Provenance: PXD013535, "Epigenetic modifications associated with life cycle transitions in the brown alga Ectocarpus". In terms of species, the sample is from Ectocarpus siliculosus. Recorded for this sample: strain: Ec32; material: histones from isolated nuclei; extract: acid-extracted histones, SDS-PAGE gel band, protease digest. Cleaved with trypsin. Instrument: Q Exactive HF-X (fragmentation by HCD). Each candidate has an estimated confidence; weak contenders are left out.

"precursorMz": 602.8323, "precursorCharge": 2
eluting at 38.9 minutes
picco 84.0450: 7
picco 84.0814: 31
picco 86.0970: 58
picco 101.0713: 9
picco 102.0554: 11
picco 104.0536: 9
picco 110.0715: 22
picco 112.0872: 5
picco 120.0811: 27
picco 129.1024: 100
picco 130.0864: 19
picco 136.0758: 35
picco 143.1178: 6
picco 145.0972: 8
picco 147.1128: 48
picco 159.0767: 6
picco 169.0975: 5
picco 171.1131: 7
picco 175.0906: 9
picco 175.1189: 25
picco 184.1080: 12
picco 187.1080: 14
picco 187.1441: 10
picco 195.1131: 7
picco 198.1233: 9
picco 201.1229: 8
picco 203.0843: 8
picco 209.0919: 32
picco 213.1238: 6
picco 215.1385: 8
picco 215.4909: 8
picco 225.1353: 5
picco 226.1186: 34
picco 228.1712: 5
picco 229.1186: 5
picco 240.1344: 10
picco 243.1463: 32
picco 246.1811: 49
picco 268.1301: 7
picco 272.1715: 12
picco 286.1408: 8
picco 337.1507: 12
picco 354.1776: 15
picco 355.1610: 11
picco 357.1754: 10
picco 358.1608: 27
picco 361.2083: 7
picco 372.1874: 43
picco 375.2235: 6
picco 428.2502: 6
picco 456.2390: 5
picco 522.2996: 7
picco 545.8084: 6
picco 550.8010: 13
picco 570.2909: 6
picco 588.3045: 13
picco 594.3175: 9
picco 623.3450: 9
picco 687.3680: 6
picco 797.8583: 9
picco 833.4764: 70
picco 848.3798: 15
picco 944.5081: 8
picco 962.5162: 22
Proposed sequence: NKEPLTFEVK 99%
Molecular formula: C55H89N13O17
Theoretical neutral mass: 1203.6499 Da
Error: +0.1 ppm
Matched intensity: 63%
Cleavages seen: 7 of 9
Source protein: peptidylprolyl isomerase (Esi_0125_0019, D7FIZ9)
Position in protein: 220-229
Neutral mass: 1203.650 Da
Peak annotations:
picco 84.0450: 7 (Imm-E-H2O)
picco 84.0814: 31 (Imm-K-NH3)
picco 86.0970: 58 (Imm-L/I)
picco 101.0713: 9 (none)
picco 102.0554: 11 (Imm-E)
picco 104.0536: 9 (none)
picco 110.0715: 22 (none)
picco 112.0872: 5 (none)
picco 120.0811: 27 (Imm-F)
picco 129.1024: 100 (y1-H2O)
picco 130.0864: 19 (y1-NH3)
picco 136.0758: 35 (none)
picco 143.1178: 6 (none)
picco 145.0972: 8 (none)
picco 147.1128: 48 (y1)
picco 159.0767: 6 (none)
picco 169.0975: 5 (none)
picco 171.1131: 7 (none)
picco 175.0906: 9 (none)
picco 175.1189: 25 (none)
picco 184.1080: 12 (none)
picco 187.1080: 14 (none)
picco 187.1441: 10 (int LT-CO)
picco 195.1131: 7 (none)
picco 198.1233: 9 (none)
picco 201.1229: 8 (int EV-CO)
picco 203.0843: 8 (none)
picco 209.0919: 32 (none)
picco 213.1238: 6 (none)
picco 215.1385: 8 (int LT)
picco 215.4909: 8 (none)
picco 225.1353: 5 (b2-H2O)
picco 226.1186: 34 (b2-NH3)
picco 228.1712: 5 (y2-H2O)
picco 229.1186: 5 (int EV)
picco 240.1344: 10 (none)
picco 243.1463: 32 (b2)
picco 246.1811: 49 (y2)
picco 268.1301: 7 (none)
picco 272.1715: 12 (none)
picco 286.1408: 8 (none)
picco 337.1507: 12 (none)
picco 354.1776: 15 (b3-H2O)
picco 355.1610: 11 (b3-NH3)
picco 357.1754: 10 (none)
picco 358.1608: 27 (none)
picco 361.2083: 7 (none)
picco 372.1874: 43 (b3)
picco 375.2235: 6 (y3)
picco 428.2502: 6 (none)
picco 456.2390: 5 (none)
picco 522.2996: 7 (none)
picco 545.8084: 6 (y9++)
picco 550.8010: 13 (none)
picco 570.2909: 6 (none)
picco 588.3045: 13 (int PLTFE)
picco 594.3175: 9 (precursor-NH3++)
picco 623.3450: 9 (y5)
picco 687.3680: 6 (int PLTFEV)
picco 797.8583: 9 (none)
picco 833.4764: 70 (y7)
picco 848.3798: 15 (none)
picco 944.5081: 8 (y8-H2O)
picco 962.5162: 22 (y8)